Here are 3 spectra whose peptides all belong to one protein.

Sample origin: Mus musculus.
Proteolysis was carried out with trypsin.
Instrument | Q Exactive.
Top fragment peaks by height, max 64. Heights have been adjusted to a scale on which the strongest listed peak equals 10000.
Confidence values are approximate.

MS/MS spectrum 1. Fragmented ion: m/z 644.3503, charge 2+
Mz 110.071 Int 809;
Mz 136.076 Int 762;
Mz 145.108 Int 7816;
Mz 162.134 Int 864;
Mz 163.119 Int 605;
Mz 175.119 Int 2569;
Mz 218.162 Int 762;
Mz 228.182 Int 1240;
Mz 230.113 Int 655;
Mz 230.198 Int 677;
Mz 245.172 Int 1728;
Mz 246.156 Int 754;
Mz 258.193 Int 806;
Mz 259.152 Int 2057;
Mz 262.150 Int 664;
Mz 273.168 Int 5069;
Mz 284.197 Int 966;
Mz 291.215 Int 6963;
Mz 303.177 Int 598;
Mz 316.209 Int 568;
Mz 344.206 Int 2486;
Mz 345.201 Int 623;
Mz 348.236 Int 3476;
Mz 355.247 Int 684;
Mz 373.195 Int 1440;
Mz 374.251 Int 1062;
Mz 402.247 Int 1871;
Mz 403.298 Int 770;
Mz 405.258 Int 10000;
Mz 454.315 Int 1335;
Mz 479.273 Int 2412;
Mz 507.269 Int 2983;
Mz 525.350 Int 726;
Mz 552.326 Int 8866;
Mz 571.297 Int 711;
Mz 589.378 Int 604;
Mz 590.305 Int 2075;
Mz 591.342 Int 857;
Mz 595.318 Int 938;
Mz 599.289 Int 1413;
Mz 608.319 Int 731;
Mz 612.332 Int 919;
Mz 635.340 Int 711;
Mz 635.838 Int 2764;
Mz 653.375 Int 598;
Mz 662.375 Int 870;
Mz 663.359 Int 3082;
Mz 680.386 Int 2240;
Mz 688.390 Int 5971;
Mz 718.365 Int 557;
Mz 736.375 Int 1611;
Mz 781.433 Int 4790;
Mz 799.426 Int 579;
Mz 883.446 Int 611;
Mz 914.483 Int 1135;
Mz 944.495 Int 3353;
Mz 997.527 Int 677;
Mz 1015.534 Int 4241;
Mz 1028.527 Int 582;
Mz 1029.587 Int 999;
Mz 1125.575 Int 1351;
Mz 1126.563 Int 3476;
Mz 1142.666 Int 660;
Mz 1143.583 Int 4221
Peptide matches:
- (+144.10)-QAYTQFGGK(+144.10) (confidence 99%)
Peak labels: 405.258 [y3], 552.326 [y4], 145.108 [cleaved tag], 291.215 [y1], 273.168 [b1], 781.433 [y6], 1015.534 [y8], 348.236 [y2], 944.495 [y7], 663.359 [y5-NH3], 507.269 [b3], 635.838 [p-NH3++], 344.206 [b2], 479.273 [a3], 680.386 [y5], 590.305 [b4-H2O], 245.172 [a1], 736.375 [b5], 136.076 [Y immonium], 608.319 [b4], 635.340 [p-H2O++], 997.527 [y8-H2O], 230.113 [TQ internal], 883.446 [b6], 316.209 [a2], 718.365 [b5-H2O]

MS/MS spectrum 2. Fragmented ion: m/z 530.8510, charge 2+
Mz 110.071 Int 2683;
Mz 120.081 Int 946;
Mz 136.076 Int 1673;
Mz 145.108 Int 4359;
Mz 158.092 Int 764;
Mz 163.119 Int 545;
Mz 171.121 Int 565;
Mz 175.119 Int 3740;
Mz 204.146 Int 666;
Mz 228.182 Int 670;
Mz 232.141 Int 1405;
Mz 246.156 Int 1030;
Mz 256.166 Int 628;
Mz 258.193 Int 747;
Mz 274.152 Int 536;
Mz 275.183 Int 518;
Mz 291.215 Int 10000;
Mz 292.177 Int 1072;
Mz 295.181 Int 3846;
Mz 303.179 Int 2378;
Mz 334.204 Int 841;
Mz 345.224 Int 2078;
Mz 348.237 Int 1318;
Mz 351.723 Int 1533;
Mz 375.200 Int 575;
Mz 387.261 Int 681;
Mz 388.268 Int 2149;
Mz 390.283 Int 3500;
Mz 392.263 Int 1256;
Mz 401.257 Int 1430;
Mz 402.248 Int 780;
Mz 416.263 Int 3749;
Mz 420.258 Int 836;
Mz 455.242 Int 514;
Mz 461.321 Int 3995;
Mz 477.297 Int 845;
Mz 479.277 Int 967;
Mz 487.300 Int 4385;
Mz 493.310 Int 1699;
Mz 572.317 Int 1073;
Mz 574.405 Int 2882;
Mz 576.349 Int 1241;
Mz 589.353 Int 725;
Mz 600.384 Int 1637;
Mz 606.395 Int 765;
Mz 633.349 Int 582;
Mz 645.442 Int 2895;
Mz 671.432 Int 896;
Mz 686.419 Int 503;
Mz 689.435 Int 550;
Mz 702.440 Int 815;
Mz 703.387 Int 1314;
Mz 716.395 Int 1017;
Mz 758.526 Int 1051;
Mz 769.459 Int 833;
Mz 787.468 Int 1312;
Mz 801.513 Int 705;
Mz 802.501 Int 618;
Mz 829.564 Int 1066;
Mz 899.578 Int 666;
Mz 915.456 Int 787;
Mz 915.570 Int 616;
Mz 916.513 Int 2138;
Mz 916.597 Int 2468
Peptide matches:
- (+144.10)-SALALAVK(+144.10) (confidence 99%)
Peak labels: 291.215 [y1], 487.300 [b4], 145.108 [cleaved tag], 461.321 [y3], 416.263 [b3], 390.283 [y2], 645.442 [y5], 574.405 [y4], 303.179 [b2], 388.268 [a3], 600.384 [b5], 232.141 [b1], 829.564 [y7], 758.526 [y6], 204.146 [a1], 256.166 [ALA internal], 275.183 [a2]

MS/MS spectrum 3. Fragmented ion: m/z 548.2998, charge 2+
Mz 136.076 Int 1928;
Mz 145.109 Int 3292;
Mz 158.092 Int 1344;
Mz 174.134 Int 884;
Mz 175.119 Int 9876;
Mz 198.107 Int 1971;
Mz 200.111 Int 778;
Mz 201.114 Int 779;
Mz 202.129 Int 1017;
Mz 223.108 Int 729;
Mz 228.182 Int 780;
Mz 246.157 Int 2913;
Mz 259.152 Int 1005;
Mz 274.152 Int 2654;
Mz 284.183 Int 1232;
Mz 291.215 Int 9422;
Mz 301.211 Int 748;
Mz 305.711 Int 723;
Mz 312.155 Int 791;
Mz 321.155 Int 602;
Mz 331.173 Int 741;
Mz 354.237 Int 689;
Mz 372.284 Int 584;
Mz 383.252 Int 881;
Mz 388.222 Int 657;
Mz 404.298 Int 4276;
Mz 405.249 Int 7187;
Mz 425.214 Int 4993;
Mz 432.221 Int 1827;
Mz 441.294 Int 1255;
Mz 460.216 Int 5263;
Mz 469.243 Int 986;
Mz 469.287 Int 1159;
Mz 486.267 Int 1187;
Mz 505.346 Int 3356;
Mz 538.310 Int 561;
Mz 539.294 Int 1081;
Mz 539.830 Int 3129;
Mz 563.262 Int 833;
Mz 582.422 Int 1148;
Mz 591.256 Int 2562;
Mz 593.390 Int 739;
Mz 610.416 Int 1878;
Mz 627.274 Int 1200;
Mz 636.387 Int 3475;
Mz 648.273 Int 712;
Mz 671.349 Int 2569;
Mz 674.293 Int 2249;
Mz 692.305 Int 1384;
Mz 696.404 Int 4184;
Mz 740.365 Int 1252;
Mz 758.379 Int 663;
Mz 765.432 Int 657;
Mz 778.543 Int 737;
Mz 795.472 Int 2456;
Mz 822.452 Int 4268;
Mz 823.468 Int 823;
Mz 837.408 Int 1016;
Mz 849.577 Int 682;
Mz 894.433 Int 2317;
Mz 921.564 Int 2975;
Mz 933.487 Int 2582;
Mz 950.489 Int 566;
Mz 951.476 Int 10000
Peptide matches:
- (+144.10)-EGEMTLK(+144.10) (confidence 99%)
Peak labels: 291.215 [y1], 460.216 [b3], 404.298 [y2], 822.452 [y6], 636.387 [y4], 505.346 [y3], 145.109 [cleaved tag], 246.157 [a1], 274.152 [b1], 591.256 [b4], 674.293 [b5-H2O], 432.221 [a3], 692.305 [b5], 539.294 [p-H2O++], 563.262 [a4], 331.173 [b2], 765.432 [y5]

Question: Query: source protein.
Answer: Proteasome subunit alpha type-4 (Psma4, Q9R1P0).

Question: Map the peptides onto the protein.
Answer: QAYTQFGGK (119-127), EGEMTLK (181-187), SALALAVK (188-195).

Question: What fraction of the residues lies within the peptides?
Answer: Coverage by residue: 24 of 261 (9%).